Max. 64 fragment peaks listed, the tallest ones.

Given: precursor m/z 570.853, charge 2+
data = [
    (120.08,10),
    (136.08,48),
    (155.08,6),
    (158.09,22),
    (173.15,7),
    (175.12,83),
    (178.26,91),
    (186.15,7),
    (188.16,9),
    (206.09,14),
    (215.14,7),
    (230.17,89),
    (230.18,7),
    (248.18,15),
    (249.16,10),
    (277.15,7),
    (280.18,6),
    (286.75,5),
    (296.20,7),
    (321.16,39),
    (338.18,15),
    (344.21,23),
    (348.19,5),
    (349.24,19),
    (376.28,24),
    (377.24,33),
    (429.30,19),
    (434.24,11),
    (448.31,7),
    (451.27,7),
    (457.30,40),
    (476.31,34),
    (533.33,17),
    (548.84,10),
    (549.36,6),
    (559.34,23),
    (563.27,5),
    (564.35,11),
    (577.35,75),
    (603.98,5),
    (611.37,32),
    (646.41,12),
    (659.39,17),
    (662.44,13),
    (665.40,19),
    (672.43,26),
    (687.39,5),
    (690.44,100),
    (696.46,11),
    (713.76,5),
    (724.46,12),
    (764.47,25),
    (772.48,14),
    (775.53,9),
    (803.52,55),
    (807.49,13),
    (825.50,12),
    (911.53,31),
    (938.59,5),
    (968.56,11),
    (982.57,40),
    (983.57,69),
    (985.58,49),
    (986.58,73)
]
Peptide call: [+229.1629]-FVTLLYR
Conf.: 0.99
Mods: a TMT 6/10/11-plex tag on the N-terminus
Intensity explained: 52%
From protein: Lysosomal acid phosphatase (Acp2, G3GYK2)
Residues: 35-41
Species: Cricetulus griseus
Precursor neutral mass: 1139.691 Da
Residues the ladder does not order: none
Marked peaks:
mz,ion
175.12,y1 +R
338.18,y2 +Y
451.27,y3 +L
564.35,y4 +L
665.40,y5 +T
764.47,y6 +V
377.24,b1 +[+229.1629]-F
476.31,b2 +V
577.35,b3 +T
690.44,b4 +L
803.52,b5 +L
158.09,y1-NH3
321.16,y2-NH3
434.24,y3-NH3
559.34,b3-H2O
672.43,b4-H2O
349.24,a1
448.31,a2
549.36,a3
662.44,a4
775.53,a5
215.14,TL internal
249.16,LY-CO internal
277.15,LY internal
120.08,imm. F
136.08,imm. Y
230.17,intact tag

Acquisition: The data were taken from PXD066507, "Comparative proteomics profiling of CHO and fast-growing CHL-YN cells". Sample from Cricetulus griseus. The study compares the proteomes of antibody-producing Chinese hamster lung (CHL-YN) cells, antibody-producing CHO-K1 cells and Chinese hamster lung tissue. The aim is to find which features of the fast-growing CHL-YN host come from the tissue and which are unique to the cell line. Biological triplicates of each group were TMT10plex-labelled, pooled and fractionated into 24 fractions, so each run holds all groups. Recorded for this sample: tmt channels: CHO-K1-IgG cells, CHL-YN-IgG cells, lung tissue (triplicates); fraction: 23. Digestion was done with trypsin. How were the spectra acquired? On Orbitrap Fusion Lumos, using HCD.